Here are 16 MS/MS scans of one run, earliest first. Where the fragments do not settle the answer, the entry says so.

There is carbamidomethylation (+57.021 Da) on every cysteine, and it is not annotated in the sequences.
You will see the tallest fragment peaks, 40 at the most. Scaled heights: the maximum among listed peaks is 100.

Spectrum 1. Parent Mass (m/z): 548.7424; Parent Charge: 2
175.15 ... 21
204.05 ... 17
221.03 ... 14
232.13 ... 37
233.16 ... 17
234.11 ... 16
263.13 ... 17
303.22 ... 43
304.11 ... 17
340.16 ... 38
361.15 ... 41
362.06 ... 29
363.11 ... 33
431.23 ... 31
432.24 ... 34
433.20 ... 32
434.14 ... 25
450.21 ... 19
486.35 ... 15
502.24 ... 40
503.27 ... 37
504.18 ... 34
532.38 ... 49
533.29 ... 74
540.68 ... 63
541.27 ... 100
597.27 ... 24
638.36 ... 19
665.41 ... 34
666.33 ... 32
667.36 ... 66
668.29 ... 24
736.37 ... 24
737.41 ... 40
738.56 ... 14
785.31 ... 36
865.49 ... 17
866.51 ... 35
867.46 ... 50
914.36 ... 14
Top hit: CAEAYAQGAR
Match confidence: 99%
Calculated monoisotopic mass: 1095.4767 Da
Precursor neutral mass: 1095.470 Da
Ions assigned: y1 at 175.15, y3 at 303.22, y4 at 431.23, y5 at 502.24, y6 at 665.41, y7 at 736.37, y8 at 865.49, b2 at 232.13, b3 at 361.15, b4 at 432.24, a2 at 204.05

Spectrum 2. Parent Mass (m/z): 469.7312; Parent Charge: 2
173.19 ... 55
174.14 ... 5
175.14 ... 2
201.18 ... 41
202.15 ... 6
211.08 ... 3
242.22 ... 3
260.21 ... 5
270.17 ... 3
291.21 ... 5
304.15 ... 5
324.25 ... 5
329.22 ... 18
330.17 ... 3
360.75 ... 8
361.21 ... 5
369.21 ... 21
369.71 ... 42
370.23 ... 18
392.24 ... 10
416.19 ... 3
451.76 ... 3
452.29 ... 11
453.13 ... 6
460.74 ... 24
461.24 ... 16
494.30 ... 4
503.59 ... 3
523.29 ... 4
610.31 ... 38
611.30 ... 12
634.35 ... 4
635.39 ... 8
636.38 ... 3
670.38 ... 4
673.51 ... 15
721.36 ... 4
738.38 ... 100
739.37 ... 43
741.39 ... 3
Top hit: SIQSMTGSK
Match confidence: 99%
Calculated monoisotopic mass: 937.4539 Da
Precursor neutral mass: 937.448 Da
Ions assigned: y3 at 291.21, y4 at 392.24, y5 at 523.29, y6 at 610.31, y7 at 738.38, y7²⁺ at 369.71, b2 at 201.18, b3 at 329.22, b4 at 416.19, y7-NH3 at 721.36, a2 at 173.19, p-H2O²⁺ at 460.74, y6 isotope at 611.30, y7 isotope at 739.37

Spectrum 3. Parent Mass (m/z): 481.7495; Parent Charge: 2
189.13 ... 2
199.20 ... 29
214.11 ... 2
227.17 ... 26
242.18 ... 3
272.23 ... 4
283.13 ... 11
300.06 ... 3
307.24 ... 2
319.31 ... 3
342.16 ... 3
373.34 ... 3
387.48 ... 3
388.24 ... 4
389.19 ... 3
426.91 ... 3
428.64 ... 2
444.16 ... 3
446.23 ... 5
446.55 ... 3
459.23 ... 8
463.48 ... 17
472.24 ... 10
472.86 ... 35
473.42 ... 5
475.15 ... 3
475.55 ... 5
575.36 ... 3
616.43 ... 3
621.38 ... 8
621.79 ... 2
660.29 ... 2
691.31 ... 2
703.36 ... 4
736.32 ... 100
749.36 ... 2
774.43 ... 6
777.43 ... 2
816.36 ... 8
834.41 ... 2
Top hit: LIDCSAGVK
Match confidence: 90%
Calculated monoisotopic mass: 961.4903 Da
Precursor neutral mass: 961.484 Da
Ions assigned: y6 at 621.38, y7 at 736.32, b2 at 227.17, b3 at 342.16, b6 at 660.29, b8 at 816.36, y5-NH3 at 444.16, a2 at 199.20, p-H2O²⁺ at 472.86

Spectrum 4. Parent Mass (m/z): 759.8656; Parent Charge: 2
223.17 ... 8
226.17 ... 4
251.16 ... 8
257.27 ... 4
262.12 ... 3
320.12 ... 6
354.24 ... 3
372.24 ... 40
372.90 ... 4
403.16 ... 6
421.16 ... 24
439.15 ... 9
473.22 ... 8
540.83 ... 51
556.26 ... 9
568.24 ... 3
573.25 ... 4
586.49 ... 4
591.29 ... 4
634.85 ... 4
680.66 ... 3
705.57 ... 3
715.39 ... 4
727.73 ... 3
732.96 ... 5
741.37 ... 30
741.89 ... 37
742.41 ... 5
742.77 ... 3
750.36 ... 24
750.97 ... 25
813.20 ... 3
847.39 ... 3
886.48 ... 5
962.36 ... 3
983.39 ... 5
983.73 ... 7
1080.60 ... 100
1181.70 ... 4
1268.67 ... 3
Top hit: SYSTPPPPIETDSK
Match confidence: 90%
Calculated monoisotopic mass: 1517.7250 Da
Precursor neutral mass: 1517.717 Da
Ions assigned: y8 at 886.48, y9 at 983.39, y10 at 1080.60, y10²⁺ at 540.83, y11 at 1181.70, y11²⁺ at 591.29, y12 at 1268.67, y12²⁺ at 634.85, b2 at 251.16, b4 at 439.15, b3-H2O at 320.12, b4-H2O at 421.16, a2 at 223.17, p-H2O²⁺ at 750.97

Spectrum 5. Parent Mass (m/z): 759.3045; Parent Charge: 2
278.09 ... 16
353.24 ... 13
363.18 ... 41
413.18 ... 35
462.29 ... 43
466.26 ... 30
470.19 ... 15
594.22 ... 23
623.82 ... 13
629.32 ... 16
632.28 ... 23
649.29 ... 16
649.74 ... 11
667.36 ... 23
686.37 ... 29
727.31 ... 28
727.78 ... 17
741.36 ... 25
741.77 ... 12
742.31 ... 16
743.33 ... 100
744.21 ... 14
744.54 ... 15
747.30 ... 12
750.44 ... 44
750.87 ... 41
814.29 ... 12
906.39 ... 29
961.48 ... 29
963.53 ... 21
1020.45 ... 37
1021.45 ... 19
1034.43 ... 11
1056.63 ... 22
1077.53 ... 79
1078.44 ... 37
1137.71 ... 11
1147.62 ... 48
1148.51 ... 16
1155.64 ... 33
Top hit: YGGYGGGYGGYGM(+15.99)SR
Match confidence: 99%
Calculated monoisotopic mass: 1516.6041 Da
Precursor neutral mass: 1516.594 Da
Ions assigned: y4 at 466.26, y5 at 629.32, y6 at 686.37, y7 at 743.33, y8 at 906.39, y9 at 963.53, y10 at 1020.45, y11 at 1077.53, y13²⁺ at 649.29, b3 at 278.09, b7-H2O at 594.22, b9-H2O at 814.29, b11-H2O at 1034.43, a5 at 470.19, p-H2O²⁺ at 750.44, y7 isotope at 744.21, y10 isotope at 1021.45, y11 isotope at 1078.44

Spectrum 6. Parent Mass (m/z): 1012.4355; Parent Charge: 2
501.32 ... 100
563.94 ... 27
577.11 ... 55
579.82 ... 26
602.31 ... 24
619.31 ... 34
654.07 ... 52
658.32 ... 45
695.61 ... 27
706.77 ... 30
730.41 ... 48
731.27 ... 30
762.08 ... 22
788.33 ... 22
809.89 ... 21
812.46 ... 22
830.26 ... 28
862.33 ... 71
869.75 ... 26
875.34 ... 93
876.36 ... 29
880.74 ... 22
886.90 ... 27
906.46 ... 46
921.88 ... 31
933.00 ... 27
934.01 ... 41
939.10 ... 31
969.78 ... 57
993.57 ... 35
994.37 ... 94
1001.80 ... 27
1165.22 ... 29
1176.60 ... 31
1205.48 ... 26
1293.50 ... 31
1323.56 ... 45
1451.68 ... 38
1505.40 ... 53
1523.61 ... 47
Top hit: EEDAQQFDGESDATPAVSK
Match confidence: 90%
Calculated monoisotopic mass: 2022.8654 Da
Precursor neutral mass: 2022.856 Da
Ions assigned: y5 at 501.32, y6 at 602.31, y8 at 788.33, y9 at 875.34, y12 at 1176.60, y13 at 1323.56, y14 at 1451.68, b14 at 1523.61, y12-H2O²⁺ at 579.82, b7-H2O at 830.26, y9 isotope at 876.36

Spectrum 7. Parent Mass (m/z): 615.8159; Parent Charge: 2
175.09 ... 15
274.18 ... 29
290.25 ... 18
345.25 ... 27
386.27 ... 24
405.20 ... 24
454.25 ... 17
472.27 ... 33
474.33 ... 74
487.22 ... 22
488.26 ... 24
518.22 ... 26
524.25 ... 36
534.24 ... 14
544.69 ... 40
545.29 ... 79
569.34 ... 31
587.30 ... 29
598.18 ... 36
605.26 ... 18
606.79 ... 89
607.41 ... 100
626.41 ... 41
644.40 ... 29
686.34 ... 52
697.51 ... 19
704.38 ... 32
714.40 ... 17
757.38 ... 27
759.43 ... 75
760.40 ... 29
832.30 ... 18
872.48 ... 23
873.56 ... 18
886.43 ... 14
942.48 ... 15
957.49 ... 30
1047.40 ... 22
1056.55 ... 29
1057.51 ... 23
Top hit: AASELDVAEAVR
Match confidence: 99%
Calculated monoisotopic mass: 1229.6252 Da
Precursor neutral mass: 1229.617 Da
Ions assigned: y1 at 175.09, y2 at 274.18, y3 at 345.25, y4 at 474.33, y5 at 545.29, y6 at 644.40, y7 at 759.43, y8 at 872.48, y10²⁺ at 544.69, b5 at 472.27, b6 at 587.30, b7 at 686.34, b8 at 757.38, b9 at 886.43, b10 at 957.49, b11 at 1056.55, b5-H2O at 454.25, b6-H2O at 569.34, p-H2O²⁺ at 606.79, y7 isotope at 760.40, b11 isotope at 1057.51

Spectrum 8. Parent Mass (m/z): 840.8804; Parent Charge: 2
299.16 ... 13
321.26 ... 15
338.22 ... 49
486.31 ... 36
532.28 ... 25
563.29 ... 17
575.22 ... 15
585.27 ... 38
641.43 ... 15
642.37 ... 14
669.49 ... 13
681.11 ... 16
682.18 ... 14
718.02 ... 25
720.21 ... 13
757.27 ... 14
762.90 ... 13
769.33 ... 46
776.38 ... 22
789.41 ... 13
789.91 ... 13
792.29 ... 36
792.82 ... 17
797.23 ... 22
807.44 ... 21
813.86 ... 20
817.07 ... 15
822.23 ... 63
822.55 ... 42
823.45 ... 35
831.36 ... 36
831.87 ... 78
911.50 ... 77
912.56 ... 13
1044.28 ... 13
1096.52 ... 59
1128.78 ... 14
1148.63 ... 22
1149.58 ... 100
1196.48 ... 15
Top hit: DLQEVCEGQTQFAR
Match confidence: 60%
Other candidates: something unlisted, probability 40%
Precursor neutral mass: 1679.746 Da
Ions assigned: y7 at 807.44, y9 at 1096.52, b4 at 486.31, b5 at 585.27, y7-H2O at 789.41, y12-H2O²⁺ at 718.02, p-H2O²⁺ at 831.87

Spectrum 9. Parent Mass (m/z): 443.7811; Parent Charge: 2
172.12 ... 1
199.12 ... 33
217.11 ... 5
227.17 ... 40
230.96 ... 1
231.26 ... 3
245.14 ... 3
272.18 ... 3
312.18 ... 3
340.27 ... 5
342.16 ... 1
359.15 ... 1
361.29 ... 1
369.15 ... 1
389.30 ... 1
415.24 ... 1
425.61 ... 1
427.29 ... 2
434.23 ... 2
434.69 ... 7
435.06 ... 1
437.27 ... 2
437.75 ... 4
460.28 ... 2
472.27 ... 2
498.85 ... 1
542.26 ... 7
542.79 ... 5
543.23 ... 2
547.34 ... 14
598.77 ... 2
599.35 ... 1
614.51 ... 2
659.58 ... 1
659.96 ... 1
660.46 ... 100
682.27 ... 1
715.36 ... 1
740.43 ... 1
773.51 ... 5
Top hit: LLLSAIEK
Match confidence: 99%
Calculated monoisotopic mass: 885.5535 Da
Precursor neutral mass: 885.548 Da
Ions assigned: y4 at 460.28, y5 at 547.34, y6 at 660.46, y7 at 773.51, b2 at 227.17, b3 at 340.27, a2 at 199.12, a3 at 312.18

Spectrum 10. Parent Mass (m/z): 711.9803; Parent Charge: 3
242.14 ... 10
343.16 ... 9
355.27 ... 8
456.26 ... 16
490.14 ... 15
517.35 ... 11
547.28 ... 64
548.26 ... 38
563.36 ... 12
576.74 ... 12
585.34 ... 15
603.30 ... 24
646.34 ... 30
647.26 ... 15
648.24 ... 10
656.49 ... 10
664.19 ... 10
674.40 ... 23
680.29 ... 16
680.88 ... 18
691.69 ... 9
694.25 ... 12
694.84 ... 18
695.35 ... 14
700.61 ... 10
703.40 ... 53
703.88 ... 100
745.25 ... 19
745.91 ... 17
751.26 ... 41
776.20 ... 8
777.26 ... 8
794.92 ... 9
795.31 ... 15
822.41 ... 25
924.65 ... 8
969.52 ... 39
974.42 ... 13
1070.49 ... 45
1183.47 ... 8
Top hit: STVADFCGKDDYEVGDLSR
Match confidence: 60%
Other candidates: something unlisted, probability 40%
Precursor neutral mass: 2132.919 Da
Ions assigned: y4 at 490.14, y5 at 547.28, y6 at 646.34, b12²⁺ at 680.29, b13²⁺ at 745.25, b5-H2O at 456.26, b6-H2O at 603.30, y6 isotope at 647.26

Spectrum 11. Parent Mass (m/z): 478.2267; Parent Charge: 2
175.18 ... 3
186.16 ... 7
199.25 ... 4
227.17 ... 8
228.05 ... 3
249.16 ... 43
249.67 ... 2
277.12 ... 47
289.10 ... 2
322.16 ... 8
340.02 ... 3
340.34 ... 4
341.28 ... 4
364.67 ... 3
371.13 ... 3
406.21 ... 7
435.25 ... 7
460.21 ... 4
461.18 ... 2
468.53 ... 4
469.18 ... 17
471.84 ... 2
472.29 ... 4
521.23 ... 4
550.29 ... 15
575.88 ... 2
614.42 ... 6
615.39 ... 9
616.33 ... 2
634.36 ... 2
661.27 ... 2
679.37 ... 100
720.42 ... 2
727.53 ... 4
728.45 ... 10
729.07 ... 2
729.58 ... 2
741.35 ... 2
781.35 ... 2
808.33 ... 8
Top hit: FEEDLFR
Match confidence: 99%
Calculated monoisotopic mass: 954.4447 Da
Precursor neutral mass: 954.439 Da
Ions assigned: y1 at 175.18, y2 at 322.16, y3 at 435.25, y4 at 550.29, y5 at 679.37, y5²⁺ at 340.34, y6 at 808.33, b2 at 277.12, b3 at 406.21, b4 at 521.23, b5 at 634.36, b6 at 781.35, y5-H2O at 661.27, a2 at 249.16, p-H2O²⁺ at 469.18

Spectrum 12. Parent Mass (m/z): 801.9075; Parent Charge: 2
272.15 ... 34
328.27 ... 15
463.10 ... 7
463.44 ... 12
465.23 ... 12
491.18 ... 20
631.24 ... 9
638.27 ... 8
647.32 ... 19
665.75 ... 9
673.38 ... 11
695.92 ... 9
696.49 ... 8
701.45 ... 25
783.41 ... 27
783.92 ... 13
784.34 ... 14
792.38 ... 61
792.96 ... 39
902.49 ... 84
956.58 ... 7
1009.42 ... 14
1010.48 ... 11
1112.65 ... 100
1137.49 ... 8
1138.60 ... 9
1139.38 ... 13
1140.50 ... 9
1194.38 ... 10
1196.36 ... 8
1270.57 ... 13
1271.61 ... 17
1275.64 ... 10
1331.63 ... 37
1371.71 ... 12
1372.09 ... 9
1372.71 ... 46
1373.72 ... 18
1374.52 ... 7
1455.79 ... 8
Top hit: VEVYPLPGTPYDPR
Match confidence: 90%
Calculated monoisotopic mass: 1601.8090 Da
Precursor neutral mass: 1601.800 Da
Ions assigned: y2 at 272.15, y5 at 647.32, y8 at 902.49, y10 at 1112.65, y11 at 1275.64, y11²⁺ at 638.27, b3 at 328.27, b4 at 491.18, b6 at 701.45, b9 at 956.58, b12 at 1331.63, a4 at 463.10, a6 at 673.38, p-H2O²⁺ at 792.96

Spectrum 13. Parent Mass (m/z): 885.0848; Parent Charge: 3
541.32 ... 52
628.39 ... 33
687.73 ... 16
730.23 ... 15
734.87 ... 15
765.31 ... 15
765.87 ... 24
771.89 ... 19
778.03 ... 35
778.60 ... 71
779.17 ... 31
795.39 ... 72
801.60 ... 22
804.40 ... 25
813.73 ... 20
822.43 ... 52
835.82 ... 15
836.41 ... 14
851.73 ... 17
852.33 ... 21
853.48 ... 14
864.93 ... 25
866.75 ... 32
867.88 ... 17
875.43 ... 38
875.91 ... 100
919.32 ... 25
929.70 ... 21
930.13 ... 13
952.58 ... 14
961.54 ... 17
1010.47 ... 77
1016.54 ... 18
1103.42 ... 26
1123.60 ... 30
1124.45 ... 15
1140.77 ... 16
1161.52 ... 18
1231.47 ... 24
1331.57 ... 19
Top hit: PSSLGVSPSKDFEQALQSPECAYR
Match confidence: 90%
Calculated monoisotopic mass: 2652.2490 Da
Precursor neutral mass: 2652.233 Da
Ions assigned: y6 at 795.39, y8 at 1010.47, y9 at 1123.60, b6 at 541.32, b7 at 628.39, b13 at 1331.57, b15²⁺ at 765.87, b16²⁺ at 822.43, b18²⁺ at 930.13, y9 isotope at 1124.45

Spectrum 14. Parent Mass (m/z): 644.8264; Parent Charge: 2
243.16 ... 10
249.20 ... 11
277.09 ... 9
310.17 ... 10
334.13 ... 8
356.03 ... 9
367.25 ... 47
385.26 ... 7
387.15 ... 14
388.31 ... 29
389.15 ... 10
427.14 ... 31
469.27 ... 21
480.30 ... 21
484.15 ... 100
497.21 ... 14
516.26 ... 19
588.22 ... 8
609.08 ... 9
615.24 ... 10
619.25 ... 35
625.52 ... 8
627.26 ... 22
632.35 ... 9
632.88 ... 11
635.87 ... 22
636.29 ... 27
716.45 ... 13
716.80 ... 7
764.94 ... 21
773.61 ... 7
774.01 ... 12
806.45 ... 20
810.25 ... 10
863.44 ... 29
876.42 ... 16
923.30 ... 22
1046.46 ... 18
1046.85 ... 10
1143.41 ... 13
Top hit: IEGLDEWTGLR
Match confidence: 90%
Calculated monoisotopic mass: 1287.6459 Da
Precursor neutral mass: 1287.638 Da
Ions assigned: y5 at 632.35, y7 at 876.42, y9 at 1046.46, y10²⁺ at 588.22, b2 at 243.16, y5-NH3 at 615.24, a4 at 385.26, p-H2O²⁺ at 635.87

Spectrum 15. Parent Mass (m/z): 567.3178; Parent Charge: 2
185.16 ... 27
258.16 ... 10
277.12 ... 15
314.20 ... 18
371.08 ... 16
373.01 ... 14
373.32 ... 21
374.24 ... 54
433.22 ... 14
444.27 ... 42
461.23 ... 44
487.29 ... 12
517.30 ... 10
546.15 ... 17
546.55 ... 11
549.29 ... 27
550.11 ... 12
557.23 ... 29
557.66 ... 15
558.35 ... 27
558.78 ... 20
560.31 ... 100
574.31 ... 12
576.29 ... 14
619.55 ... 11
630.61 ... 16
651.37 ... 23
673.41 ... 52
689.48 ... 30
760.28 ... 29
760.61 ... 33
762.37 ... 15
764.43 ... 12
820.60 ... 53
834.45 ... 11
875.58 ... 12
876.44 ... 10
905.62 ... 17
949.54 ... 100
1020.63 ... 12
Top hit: IAEFIWNIK
Match confidence: 99%
Calculated monoisotopic mass: 1132.6281 Da
Precursor neutral mass: 1132.621 Da
Ions assigned: y3 at 374.24, y4 at 560.31, y5 at 673.41, y6 at 820.60, y7 at 949.54, y8 at 1020.63, b2 at 185.16, b3 at 314.20, b4 at 461.23, b5 at 574.31, b6 at 760.61, a4 at 433.22

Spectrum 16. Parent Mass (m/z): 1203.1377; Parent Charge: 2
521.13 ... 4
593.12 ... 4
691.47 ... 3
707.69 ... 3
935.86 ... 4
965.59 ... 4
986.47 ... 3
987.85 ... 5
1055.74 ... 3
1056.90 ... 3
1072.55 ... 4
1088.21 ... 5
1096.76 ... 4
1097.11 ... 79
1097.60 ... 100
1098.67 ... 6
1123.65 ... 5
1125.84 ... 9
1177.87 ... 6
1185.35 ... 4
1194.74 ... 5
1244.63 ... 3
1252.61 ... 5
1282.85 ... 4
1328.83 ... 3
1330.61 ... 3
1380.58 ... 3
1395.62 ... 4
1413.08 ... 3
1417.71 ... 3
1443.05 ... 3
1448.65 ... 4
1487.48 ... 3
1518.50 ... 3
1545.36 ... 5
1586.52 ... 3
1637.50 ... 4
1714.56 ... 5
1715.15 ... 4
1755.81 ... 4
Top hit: LVPPQGVQYTQASAGTTASFLLR
Match confidence: 90%
Calculated monoisotopic mass: 2404.2751 Da
Precursor neutral mass: 2404.261 Da
Ions assigned: y11 at 1123.65, y21²⁺ at 1097.11, b7 at 691.47, b12 at 1282.85, a10 at 1055.74

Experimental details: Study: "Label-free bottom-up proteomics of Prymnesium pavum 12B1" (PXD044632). Sample organism: Prymnesium parvum. Conditions of this sample: strain: 12B1; material: lyophilized cell pellet; extract: tryptic peptides (urea/SDS lysate). Proteins were digested with trypsin. Run on Orbitrap Fusion, fragmented with CID. Fragment tolerance: 0.5 m/z.